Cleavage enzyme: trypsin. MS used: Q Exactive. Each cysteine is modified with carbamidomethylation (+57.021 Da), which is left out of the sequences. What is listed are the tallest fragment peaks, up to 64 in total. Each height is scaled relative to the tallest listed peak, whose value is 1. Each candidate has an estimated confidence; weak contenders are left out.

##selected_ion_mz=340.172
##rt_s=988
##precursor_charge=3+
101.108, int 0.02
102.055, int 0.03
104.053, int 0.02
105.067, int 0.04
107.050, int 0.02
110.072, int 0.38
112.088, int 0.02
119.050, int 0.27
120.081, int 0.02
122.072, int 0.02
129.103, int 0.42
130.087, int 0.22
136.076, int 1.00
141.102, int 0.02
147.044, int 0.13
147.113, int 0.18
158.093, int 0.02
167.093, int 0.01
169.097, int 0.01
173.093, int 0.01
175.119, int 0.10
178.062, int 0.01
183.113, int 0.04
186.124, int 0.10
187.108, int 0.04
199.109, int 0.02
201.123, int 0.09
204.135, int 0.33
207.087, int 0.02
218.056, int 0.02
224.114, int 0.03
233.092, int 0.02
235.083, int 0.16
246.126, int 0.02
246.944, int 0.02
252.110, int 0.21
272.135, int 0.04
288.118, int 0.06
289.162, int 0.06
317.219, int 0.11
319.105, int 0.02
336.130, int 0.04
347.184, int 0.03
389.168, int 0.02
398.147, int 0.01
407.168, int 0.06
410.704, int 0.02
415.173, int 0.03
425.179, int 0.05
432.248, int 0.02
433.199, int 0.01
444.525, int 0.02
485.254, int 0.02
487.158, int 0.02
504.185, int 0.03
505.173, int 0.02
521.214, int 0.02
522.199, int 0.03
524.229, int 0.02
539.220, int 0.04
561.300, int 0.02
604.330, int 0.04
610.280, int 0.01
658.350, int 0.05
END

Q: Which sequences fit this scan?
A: YNHTADIGK
Estimated confidence: secure

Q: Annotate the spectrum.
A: 101.108 K immonium, 110.072 H immonium, 129.103 y1-H2O, 130.087 y1-NH3, 136.076 Y immonium, 147.113 y1, 173.093 int. TA, 186.124 y2-H2O, 187.108 y2-NH3, 204.135 y2, 224.114 int. NH-CO, 252.110 int. NH, 288.118 int. TAD, 317.219 y3, 398.147 b3-NH3, 415.173 b3, 425.179 int. HTAD, 432.248 y4, 604.330 y6

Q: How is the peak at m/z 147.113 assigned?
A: m/z 147.113 is labelled y1, which refers to the last residue (K), charge 1+.

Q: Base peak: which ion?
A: For m/z 136.076, the assignment is Y immonium: the immonium ion of tyrosine.

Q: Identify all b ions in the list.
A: b3.